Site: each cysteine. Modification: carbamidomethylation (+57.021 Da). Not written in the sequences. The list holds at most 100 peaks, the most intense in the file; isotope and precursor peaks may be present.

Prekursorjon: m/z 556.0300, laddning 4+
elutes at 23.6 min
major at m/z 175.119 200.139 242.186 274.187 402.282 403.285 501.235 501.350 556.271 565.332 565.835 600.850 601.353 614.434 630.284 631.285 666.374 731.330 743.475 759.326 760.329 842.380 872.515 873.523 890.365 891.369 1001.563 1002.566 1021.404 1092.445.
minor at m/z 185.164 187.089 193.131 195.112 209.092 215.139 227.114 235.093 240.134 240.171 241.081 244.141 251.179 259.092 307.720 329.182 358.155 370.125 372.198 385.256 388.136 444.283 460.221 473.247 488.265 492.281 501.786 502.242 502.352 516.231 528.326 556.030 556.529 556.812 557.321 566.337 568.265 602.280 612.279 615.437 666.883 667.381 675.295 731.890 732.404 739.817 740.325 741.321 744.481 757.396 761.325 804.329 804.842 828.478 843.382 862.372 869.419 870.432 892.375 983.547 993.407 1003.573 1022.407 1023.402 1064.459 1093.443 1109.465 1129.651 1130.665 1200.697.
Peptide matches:
1. SRQEEEMMAKEEELVKVR [99%]
PTMs: none
Precursor mass error: +1.4 ppm
Backbone bonds with an ion: 16 of 17
Protein's organism: Homo sapiens
Neutral mass: 2220.091 Da
Stretches of unproven order: S1-R2
Fragment annotation: y1 (175.119) | y2 (274.187) | y3 (402.282) | y4 (501.350) | y4 2+ (251.179) | y5 (614.434) | y5 2+ (307.720) | y6 (743.475) | y7 (872.515) | y8 (1001.563) | y9 (1129.651) | y9 2+ (565.332) | y10 (1200.697) | y10 2+ (600.850) | y11 2+ (666.374) | y12 2+ (731.890) | y12 3+ (488.265) | b2 (244.141) | b3 (372.198) | b4 (501.235) | b5 (630.284) | b6 (759.326) | b7 (890.365) | b8 (1021.404) | b9 (1092.445) | b11 2+ (675.295) | b12 2+ (739.817) | b13 2+ (804.329) | y3-NH3 (385.256) | y3-NH3 2+ (193.131) | y8-H2O (983.547) | y8-H2O 2+ (492.281) | b2-NH3 (227.114) | b5-H2O (612.279) | b6-H2O (741.321) | a4 (473.247) | a6 (731.330) | a7 (862.372) | a8 (993.407) | p 4+ (556.030) | int(AK) (200.139) | int(EE-H2O) (241.081) | int(EE) (259.092) | int(AKE) (329.182) | int(EEE-H2O) (370.125) | int(EEE) (388.136) | int(MAKE) (460.221) | int(KEEE) (516.231) | y3 M+1 (403.285) | b4 M+1 (502.242) | y4 M+1 (502.352) | y9 2+ M+1 (565.835) | y9 2+ M+2 (566.337) | y10 2+ M+1 (601.353) | y5 M+1 (615.437) | b5 M+1 (631.285) | b12 2+ M+1 (740.325) | y6 M+1 (744.481) | b6 M+1 (760.329) | y7 M+1 (873.523) | b7 M+1 (891.369) | b7 M+2 (892.375) | y8 M+1 (1002.566) | y8 M+2 (1003.573) | b8 M+1 (1022.407) | b8 M+2 (1023.402) | b9 M+1 (1093.443)

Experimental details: The sample was sourced from Homo sapiens. Sample details: material: lung tissue; clinical group: lung squamous cell carcinoma tumor; method: label-free LC-MS/MS, Q Exactive, basic reversed-phase fractionation; fraction: bRPLC fraction 01. The spectra were recorded with HCD fragmentation.